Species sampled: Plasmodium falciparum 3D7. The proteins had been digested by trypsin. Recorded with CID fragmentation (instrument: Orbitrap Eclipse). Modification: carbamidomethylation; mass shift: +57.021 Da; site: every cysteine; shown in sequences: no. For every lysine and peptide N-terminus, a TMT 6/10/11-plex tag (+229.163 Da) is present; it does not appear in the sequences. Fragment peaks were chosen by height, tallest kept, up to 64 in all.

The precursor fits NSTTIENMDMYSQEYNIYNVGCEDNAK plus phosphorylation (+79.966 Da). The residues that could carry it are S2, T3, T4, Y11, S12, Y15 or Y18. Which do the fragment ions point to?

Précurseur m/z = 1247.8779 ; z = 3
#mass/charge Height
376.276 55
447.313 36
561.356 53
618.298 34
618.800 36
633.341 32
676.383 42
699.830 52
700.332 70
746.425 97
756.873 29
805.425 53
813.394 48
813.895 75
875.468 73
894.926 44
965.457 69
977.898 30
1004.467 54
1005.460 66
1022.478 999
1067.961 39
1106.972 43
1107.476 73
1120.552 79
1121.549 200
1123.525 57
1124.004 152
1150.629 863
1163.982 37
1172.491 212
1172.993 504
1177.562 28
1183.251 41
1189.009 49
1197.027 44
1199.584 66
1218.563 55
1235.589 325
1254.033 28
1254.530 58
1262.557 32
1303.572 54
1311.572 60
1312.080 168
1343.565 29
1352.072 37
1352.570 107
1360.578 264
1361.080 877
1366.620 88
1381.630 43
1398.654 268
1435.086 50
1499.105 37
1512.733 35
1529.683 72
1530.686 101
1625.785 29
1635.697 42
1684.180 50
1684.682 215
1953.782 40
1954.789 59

The assignment to S12 agrees with y16^2+ at 1106.972 and b11 at 1529.683, while the assignment to Y11 does not. Agreement with y13^2+ at 894.926 and b14 at 1953.782 is found for S12 but not for Y15. S12, not Y18, is consistent with y10^2+ at 699.830, y12^2+ at 813.394 and y10 at 1398.654. Answer: S12 (NSTTIENMDMYS(ph)QEYNIYNVGCEDNAK).

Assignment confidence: 0.95
Ions assigned:
ion	m/z
y1	376.276
y2	447.313
y3	561.356
y9^2+	618.298
y9^2+ M+1	618.800
b4	633.341
y4	676.383
y10^2+	699.830
y10^2+ M+1	700.332
b5	746.425
y5	805.425
y12^2+	813.394
y12^2+ M+1	813.895
b6	875.468
y13^2+	894.926
y6	965.457
y7-H2O	1004.467
y7-NH3	1005.460
y7	1022.478
y16^2+	1106.972
y16^2+ M+1	1107.476
b8	1120.552
y8	1121.549
b9	1235.589
y18^2+	1254.033
y18^2+ M+1	1254.530
y19-H3PO4^2+	1262.557
b10	1366.620
y10-NH3	1381.630
y10	1398.654
b11	1529.683
b11 M+1	1530.686
y12	1625.785
b14	1953.782
b14 M+1	1954.789